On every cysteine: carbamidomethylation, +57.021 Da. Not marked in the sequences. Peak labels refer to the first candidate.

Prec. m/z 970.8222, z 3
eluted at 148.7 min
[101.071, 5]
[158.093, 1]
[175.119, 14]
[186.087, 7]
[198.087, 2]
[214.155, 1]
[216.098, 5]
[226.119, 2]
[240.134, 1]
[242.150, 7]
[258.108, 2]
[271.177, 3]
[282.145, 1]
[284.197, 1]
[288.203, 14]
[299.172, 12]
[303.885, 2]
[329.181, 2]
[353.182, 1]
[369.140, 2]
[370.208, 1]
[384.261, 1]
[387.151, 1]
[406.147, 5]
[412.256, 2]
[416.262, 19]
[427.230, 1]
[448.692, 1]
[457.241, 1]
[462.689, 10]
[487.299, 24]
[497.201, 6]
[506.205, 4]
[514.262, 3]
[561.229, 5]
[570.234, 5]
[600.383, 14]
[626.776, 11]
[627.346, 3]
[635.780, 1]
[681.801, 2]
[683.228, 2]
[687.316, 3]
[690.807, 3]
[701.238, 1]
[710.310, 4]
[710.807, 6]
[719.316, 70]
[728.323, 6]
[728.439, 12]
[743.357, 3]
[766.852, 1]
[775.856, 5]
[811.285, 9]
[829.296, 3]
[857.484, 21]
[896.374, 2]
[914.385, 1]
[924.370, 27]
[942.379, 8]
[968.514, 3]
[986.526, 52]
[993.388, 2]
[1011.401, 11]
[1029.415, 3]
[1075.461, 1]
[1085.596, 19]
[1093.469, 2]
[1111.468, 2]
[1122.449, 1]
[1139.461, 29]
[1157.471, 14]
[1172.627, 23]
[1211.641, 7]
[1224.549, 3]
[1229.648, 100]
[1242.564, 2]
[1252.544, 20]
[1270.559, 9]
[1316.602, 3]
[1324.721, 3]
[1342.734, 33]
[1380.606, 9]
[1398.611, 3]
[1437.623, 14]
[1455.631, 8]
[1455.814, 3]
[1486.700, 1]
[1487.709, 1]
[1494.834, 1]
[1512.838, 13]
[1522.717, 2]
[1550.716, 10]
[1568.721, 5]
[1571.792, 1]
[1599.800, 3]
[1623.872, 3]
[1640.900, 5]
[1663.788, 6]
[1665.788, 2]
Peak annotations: 1229.648 y11+, 986.526 y8+, 1342.734 y12+, 487.299 y4+, 1172.627 y10+, 857.484 y7+, 416.262 y3+, 1085.596 y9+, 175.119 y1+, 600.383 y5+, 288.203 y2+, 728.439 y6+, 1211.641 y11-H2O+, 242.150 QL internal, 1663.788 b13-H2O+, 101.071 immonium Q, 775.856 b12-H2O++, 1324.721 y12-H2O+, 271.177 y2-NH3+, 968.514 y8-H2O+, 369.140 EEQ-H2O internal, 258.108 QE internal, 158.093 y1-NH3+, 387.151 EEQ internal, 370.208 QIQ internal, 214.155 QL-CO internal
Peptide candidates:
- RYCM[Oxidation]QLAQIQEMIGSVEEQLAQLR (leaning)
- RYCMQLAQIQEM[Oxidation]IGSVEEQLAQLR (doubtful)
Organism: Homo sapiens
Measured neutral mass: 2909.445 Da

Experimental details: Species of origin: Homo sapiens. Sample details: material: stimulated saliva; extract: LysC and trypsin digest; method: nano-LC C18 reversed phase, Q Exactive HF, top12 DDA HCD. Fragment ions were generated by HCD.